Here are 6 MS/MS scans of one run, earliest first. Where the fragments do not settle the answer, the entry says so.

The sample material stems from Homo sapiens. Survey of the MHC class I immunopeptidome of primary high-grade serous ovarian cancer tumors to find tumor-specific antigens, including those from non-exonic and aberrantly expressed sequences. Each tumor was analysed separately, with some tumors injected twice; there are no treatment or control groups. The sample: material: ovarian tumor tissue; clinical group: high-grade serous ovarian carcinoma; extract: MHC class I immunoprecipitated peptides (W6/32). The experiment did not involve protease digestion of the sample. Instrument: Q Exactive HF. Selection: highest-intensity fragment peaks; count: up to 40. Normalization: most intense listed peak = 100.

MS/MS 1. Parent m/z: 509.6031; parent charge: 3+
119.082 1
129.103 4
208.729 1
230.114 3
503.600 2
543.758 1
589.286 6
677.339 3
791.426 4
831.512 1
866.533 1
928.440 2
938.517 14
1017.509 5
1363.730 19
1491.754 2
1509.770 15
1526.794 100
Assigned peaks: 1526.794 [parent]; 938.517 [b8]; 589.286 [y5]; 129.103 [a2]; 677.339 [y11-NH3++]; 503.600 [parent-H2O+++]; 543.758 [y9++]
Proposed sequence: GVKRPREDHGRGY - possible, 60%; other - possible, 40%

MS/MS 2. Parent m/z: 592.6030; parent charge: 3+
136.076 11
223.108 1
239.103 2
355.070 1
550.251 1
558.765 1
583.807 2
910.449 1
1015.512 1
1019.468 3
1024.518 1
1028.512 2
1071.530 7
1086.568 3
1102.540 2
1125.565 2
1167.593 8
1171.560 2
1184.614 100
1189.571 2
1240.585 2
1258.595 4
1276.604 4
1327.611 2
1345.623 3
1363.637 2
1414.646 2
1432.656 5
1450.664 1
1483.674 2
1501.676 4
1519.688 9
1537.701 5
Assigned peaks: 136.076 [imm Y]; 1519.688 [b16-H2O]; 1432.656 [b15-H2O]; 1537.701 [b16]; 1258.595 [b13-H2O]; 1276.604 [b13]; 1345.623 [b14-H2O]; 239.103 [y2]; 1171.560 [b12-H2O]; 1189.571 [b12]; 1363.637 [b14]; 1102.540 [b11]; 1015.512 [b10]; 1450.664 [b15]
Proposed sequence: KPRNQGGYGGSSSSSSYG - probable, 90%

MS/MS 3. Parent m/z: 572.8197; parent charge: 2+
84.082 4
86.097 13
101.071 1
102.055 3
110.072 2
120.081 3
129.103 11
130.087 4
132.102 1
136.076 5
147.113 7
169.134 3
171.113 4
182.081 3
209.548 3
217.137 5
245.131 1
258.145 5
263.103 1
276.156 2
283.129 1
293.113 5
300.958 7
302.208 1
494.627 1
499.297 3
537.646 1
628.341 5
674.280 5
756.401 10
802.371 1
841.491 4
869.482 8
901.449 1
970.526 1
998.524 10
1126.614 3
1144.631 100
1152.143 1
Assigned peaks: 1144.631 [parent]; 86.097 [imm L/I]; 129.103 [y1-H2O]; 998.524 [b8]; 756.401 [b6]; 869.482 [b7]; 147.113 [y1]; 628.341 [b5]; 258.145 [y2-H2O]; 84.082 [imm K-NH3]; 130.087 [y1-NH3]; 841.491 [a7]; 499.297 [b4]; 102.055 [imm E]; 276.156 [y2]; 970.526 [y8-H2O]; 101.071 [imm Q]
Proposed sequence: RTLQEQLEK - confident, 99%

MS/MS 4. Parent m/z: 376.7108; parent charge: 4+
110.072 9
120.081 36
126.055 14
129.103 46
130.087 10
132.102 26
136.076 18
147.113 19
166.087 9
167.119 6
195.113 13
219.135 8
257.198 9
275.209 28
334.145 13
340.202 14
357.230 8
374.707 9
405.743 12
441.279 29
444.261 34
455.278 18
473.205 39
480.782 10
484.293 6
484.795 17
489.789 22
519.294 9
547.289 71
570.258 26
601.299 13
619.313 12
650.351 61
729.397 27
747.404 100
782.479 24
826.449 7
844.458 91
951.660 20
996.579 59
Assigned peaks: 747.404 [y6]; 844.458 [y7]; 547.289 [b5]; 650.351 [y5]; 129.103 [y1-H2O]; 473.205 [int(PPYD)]; 120.081 [imm F]; 275.209 [y2]; 729.397 [y6-H2O]; 570.258 [int(PPPYD)]; 147.113 [y1]; 136.076 [imm Y]; 601.299 [int(PPYDK)]; 195.113 [int(PP)]; 130.087 [y1-NH3]; 257.198 [y2-H2O]; 519.294 [a5]; 357.230 [b3-H2O]; 826.449 [y7-H2O]; 167.119 [int(PP-CO)]
Proposed sequence: KVFDGIPPPYDKK - confident, 99%

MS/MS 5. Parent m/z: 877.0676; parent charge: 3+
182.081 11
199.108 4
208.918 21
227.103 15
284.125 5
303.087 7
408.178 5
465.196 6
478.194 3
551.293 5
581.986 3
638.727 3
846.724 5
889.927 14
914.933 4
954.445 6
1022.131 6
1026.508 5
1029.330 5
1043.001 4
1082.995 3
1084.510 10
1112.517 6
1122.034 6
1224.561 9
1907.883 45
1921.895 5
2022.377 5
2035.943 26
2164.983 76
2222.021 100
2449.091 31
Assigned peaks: 2222.021 [b20]; 2164.983 [b19]; 1907.883 [b17]; 2035.943 [b18]; 227.103 [int(EP)]; 889.927 [b16++]; 182.081 [y1]; 1224.561 [b22++]; 954.445 [b17++]; 1112.517 [y19-NH3++]; 465.196 [y4]; 408.178 [y3]; 284.125 [int(EGP)]; 199.108 [int(EP-CO)]; 1082.995 [b19++]
Proposed sequence: DSDAASPREEPRAPWIEQEGPEY - probable, 90%

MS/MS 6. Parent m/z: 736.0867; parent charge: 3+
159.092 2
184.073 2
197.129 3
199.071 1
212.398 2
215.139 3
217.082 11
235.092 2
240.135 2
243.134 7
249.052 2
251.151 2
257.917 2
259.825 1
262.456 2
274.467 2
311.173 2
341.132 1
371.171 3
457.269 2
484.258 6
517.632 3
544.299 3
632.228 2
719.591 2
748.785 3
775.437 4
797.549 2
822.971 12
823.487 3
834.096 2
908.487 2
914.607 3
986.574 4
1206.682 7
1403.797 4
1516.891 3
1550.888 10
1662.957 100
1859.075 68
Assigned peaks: 1662.957 [b15]; 1859.075 [b17]; 822.971 [b15-H2O++]; 217.082 [y2-H2O]; 243.134 [int(LE)]; 986.574 [b18++]; 775.437 [b14++]; 544.299 [y5]; 197.129 [int(PV)]; 215.139 [int(LE-CO)]; 240.135 [b2-H2O]; 311.173 [b3-H2O]; 457.269 [b4]; 235.092 [y2]
Proposed sequence: EKAKPALEDLRQGLLPVLES - probable, 90%